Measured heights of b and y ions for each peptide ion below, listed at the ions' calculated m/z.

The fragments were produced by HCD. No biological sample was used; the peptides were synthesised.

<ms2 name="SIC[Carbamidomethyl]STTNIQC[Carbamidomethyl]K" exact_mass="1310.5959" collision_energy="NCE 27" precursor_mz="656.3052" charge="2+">
<mzs>147.113 201.123 307.143 361.154 435.202 548.286 556.247 662.329 763.377 864.424 951.456 1005.467 1111.487</mzs>
<intensities>53 46 20 31 32 13 93 33 35 33 91 12 100</intensities>
<ion>"y1" "b2" "y2" "b3" "y3" "y4" "y9^2" "y5" "y6" "y7" "y8" "b9" "y9"</ion>
</ms2>

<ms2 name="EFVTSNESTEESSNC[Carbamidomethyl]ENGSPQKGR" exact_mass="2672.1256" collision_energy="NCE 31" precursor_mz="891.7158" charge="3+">
<mzs>232.140 277.118 293.177 360.235 376.187 585.347 623.783 667.299 710.815 729.400 775.337 839.858 843.443 890.382 933.898 972.486 998.419 1055.441 1098.957 1132.516 1149.480 1199.015 1333.591 1420.623 1549.666</mzs>
<intensities>27 100 8 11 15 46 7 8 11 12 14 18 15 28 61 10 24 42 64 11 91 21 7 15 9</intensities>
<ion>"y2" "b2" "y5^2" "y3" "b3" "y5" "y11^2" "y12^2" "y13^2" "y7" "y14^2" "y15^2" "y8" "y16^2" "y17^2" "y9" "y18^2" "y19^2" "y20^2" "y10" "y21^2" "y22^2" "y12" "y13" "y14"</ion>
</ms2>

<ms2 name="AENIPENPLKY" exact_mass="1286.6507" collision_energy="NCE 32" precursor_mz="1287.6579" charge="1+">
<mzs>201.087 310.176 315.130 428.214 520.313 634.356 768.352 860.451 865.405 973.535 978.489 1087.578</mzs>
<intensities>6 10 34 12 35 22 15 100 5 7 5 6</intensities>
<ion>"b2" "y2" "b3" "b4" "y4" "y5" "b7" "y7" "b8" "y8" "b9" "y9"</ion>
</ms2>

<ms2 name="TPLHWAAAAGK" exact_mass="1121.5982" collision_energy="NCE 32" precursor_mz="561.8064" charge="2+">
<mzs>147.113 199.108 204.134 275.171 312.192 346.208 389.206 406.214 417.246 424.724 449.251 462.756 488.283 511.283 635.330 674.362 706.367 777.404 811.421 848.441 919.478 924.505 976.500</mzs>
<intensities>45 31 58 33 17 17 2 95 23 3 28 22 47 55 13 100 14 16 75 22 12 26 9</intensities>
<ion>"y1" "b2" "y2" "y3" "b3" "y4" "b7^2" "y8^2" "y5" "b8^2" "b4" "y9^2" "y6" "y10^2" "b5" "y7" "b6" "b7" "y8" "b8" "b9" "y9" "b10"</ion>
</ms2>

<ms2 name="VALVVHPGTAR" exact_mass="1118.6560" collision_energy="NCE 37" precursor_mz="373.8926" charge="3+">
<mzs>171.113 175.119 246.156 251.143 284.197 319.672 347.204 383.265 404.225 418.741 501.278 638.337 737.405 836.474 949.558</mzs>
<intensities>11 15 3 6 10 7 2 1 12 1 100 16 12 4 1</intensities>
<ion>"b2" "y1" "y2" "y5^2" "b3" "y6^2" "y3" "b4" "y4" "y8^2" "y5" "y6" "y7" "y8" "y9"</ion>
</ms2>

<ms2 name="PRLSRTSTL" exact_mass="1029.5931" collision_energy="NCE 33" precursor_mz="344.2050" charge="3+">
<mzs>127.584 132.102 233.150 254.161 305.693 356.217 367.245 389.227 399.733 450.257 454.277 664.362 798.458</mzs>
<intensities>2 100 6 35 50 17 4 2 57 21 9 4 3</intensities>
<ion>"b2^2" "y1" "y2" "b2" "b5^2" "b6^2" "b3" "y7^2" "b7^2" "b8^2" "b4" "y6" "b7"</ion>
</ms2>

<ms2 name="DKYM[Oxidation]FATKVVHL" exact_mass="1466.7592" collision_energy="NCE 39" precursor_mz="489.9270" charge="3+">
<mzs>132.102 244.129 269.161 277.618 298.200 348.724 368.229 384.242 407.193 457.777 467.298 531.294 550.776 554.228 595.393 612.826 696.440 701.296 767.477 772.333 873.381 914.546 1001.476 1100.544</mzs>
<intensities>18 15 100 2 3 2 25 3 15 4 16 3 2 13 10 1 9 5 8 2 2 6 1 1</intensities>
<ion>"y1" "b2" "y2" "b4^2" "y5^2" "y6^2" "y3" "y7^2" "b3" "y8^2" "y4" "y9^2" "b9^2" "b4" "y5" "y10^2" "y6" "b5" "y7" "b6" "b7" "y8" "b8" "b9"</ion>
</ms2>

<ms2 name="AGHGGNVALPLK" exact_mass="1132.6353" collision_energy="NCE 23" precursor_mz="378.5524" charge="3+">
<mzs>147.113 179.128 235.670 247.609 260.197 266.125 271.189 297.143 320.723 332.662 357.250 380.168 389.204 470.334 494.211 531.806 541.371 593.279 640.439 664.316 777.400</mzs>
<intensities>15 8 7 2 7 3 1 22 2 16 100 2 2 79 45 2 57 52 2 30 3</intensities>
<ion>"y1" "y3^2" "y4^2" "b6^2" "y2" "b3" "y5^2" "b7^2" "y6^2" "b8^2" "y3" "b5" "b9^2" "y4" "b6" "y11^2" "y5" "b7" "y6" "b8" "b9"</ion>
</ms2>

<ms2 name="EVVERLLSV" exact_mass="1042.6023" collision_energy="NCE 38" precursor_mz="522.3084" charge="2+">
<mzs>118.086 205.118 229.118 587.388 613.330 716.430 726.414 815.499 839.499 914.567 926.531</mzs>
<intensities>29 46 23 18 21 62 10 100 8 5 4</intensities>
<ion>"y1" "y2" "b2" "y5" "b5" "y6" "b6" "y7" "b7" "y8" "b8"</ion>
</ms2>

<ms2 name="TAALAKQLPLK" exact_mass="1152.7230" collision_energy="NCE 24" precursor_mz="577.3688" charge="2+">
<mzs>147.113 173.092 244.129 260.197 357.213 357.250 399.266 428.250 455.808 470.334 491.326 526.845 598.392 726.487 797.524 910.608 981.646 1007.625</mzs>
<intensities>41 42 55 10 17 35 10 21 24 10 100 22 20 31 97 22 21 19</intensities>
<ion>"y1" "b2" "b3" "y2" "b4" "y3" "y7^2" "b5" "y8^2" "y4" "y9^2" "y10^2" "y5" "y6" "y7" "y8" "y9" "b10"</ion>
</ms2>